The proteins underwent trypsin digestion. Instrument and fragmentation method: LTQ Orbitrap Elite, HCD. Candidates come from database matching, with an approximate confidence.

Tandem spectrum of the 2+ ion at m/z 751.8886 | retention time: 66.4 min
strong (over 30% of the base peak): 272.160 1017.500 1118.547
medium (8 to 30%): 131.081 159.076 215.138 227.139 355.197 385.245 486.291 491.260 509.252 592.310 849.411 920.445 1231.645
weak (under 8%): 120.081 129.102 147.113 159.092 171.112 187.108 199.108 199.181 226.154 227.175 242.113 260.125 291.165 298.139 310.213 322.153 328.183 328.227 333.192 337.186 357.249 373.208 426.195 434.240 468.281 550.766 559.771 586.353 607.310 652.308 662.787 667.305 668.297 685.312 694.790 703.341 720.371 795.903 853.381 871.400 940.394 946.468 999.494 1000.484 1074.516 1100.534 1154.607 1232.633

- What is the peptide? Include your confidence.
  SALLTPAEQTGTWK (fairly confident)

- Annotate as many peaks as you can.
  y1 at 147.113, y2 at 333.192, y3 at 434.240, y4 at 491.260, y5 at 592.310, y6 at 720.371, y7 at 849.411, y8 at 920.445, y9 at 1017.500, y9++ at 509.252, y10 at 1118.547, y10++ at 559.771, y11 at 1231.645, b2 at 159.076, b3 at 272.160, b4 at 385.245, b5 at 486.291, y1-H2O at 129.102, y6-NH3 at 703.341, y9-H2O at 999.494, y9-NH3 at 1000.484, y10-H2O at 1100.534, y10-H2O++ at 550.766, y11-H2O++ at 607.310, b5-H2O at 468.281, a2 at 131.081, a4 at 357.249, int TP-CO at 171.112, int TP at 199.108, int LL-CO at 199.181, int LT at 215.138, int LL at 227.175, int TGT-H2O at 242.113, int TGT at 260.125, int PAE at 298.139, int PAEQ at 426.195, W immonium at 159.092

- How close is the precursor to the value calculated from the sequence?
  The mass error is -10.0 ppm, as the calculated m/z is 751.8961.

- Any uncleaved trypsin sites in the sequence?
  No missed cleavages.

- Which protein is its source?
  Apolipoprotein B-100 (APOB, P04114), residues 1969 to 1982.